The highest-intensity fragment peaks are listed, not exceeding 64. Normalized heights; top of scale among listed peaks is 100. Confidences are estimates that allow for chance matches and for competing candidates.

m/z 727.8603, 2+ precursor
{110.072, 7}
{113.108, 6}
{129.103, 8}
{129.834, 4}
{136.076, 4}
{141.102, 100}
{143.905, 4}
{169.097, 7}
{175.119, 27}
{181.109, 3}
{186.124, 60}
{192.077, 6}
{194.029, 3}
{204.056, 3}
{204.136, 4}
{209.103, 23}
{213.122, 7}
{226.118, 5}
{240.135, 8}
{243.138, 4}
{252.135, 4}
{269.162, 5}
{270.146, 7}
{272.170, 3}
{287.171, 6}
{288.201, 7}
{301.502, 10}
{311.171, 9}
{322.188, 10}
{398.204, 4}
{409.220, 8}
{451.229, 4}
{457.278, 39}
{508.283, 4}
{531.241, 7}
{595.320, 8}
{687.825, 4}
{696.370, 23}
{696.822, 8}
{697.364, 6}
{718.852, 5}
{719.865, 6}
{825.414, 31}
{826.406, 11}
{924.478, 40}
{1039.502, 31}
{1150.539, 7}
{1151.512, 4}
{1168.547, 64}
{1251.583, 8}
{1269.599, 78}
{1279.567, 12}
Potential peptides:
* (cam)-KTEDVETSVYAR: 0.60
* K(cam)TEDVETSVYAR: 0.30
The site of the modification is ambiguous.
Protein: DNA-directed RNA polymerase subunit beta' (rpoC, A0ABY6I9X6)
Position in protein: 907-918
Protein's organism: Streptomyces peucetius
Measured neutral mass: 1453.706 Da
Peaks accounted for for the leading candidate: 136.076 is Y immonium, 175.119 is y_1, 186.124 is b_1, 269.162 is b_2-H2O, 270.146 is b_2-NH3, 287.171 is b_2, 398.204 is b_3-H2O, 409.220 is y_3, 508.283 is y_4, 531.241 is b_4, 595.320 is y_5, 696.370 is y_6, 718.852 is parent-H2O 2+, 825.414 is y_7, 924.478 is y_8, 1039.502 is y_9, 1150.539 is y_10-H2O, 1151.512 is y_10-NH3, 1168.547 is y_10, 1251.583 is y_11-H2O, 1269.599 is y_11

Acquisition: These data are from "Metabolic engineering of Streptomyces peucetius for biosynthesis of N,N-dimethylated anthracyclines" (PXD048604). The sample was obtained from Streptomyces peucetius subsp. caesius. The proteins underwent trypsin digestion. The fragmentation method was HCD, and the measurements were made on Q Exactive HF.